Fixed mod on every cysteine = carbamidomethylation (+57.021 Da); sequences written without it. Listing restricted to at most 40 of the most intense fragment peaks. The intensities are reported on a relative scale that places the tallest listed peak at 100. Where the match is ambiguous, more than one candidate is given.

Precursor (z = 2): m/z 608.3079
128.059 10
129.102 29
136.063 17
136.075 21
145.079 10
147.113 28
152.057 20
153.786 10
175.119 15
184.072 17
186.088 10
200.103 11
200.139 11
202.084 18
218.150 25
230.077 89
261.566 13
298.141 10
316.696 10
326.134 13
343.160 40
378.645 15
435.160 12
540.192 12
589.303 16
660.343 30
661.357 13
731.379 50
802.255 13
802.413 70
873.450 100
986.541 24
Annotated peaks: y1 175.119 | y5 589.303 | y6 660.343 | y7 731.379 | y8 802.413 | y9 873.450 | y10 986.541 | b2 230.077 | b3 343.160 | b3-17 326.134 | a2 202.084 | internal-AQ 200.103
Hits:
- NDIAAAAQQASR 99%
Share of listed intensity explained: 61%
Protein: Pyridoxal phosphate homeostasis protein (yggS, Q1LJ66)
Residues: 13-24
Species: Cupriavidus metallidurans
Order taken from the database: N1-D2, Q8-S11

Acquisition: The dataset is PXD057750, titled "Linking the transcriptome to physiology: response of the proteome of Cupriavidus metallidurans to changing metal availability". Sampled organism(s): Cupriavidus metallidurans CH34. Conditions of this sample: medium: Tris-buffered mineral salt medium with sodium gluconate. The sample was digested using trypsin. Recorded with HCD fragmentation (instrument: Orbitrap Exploris 480).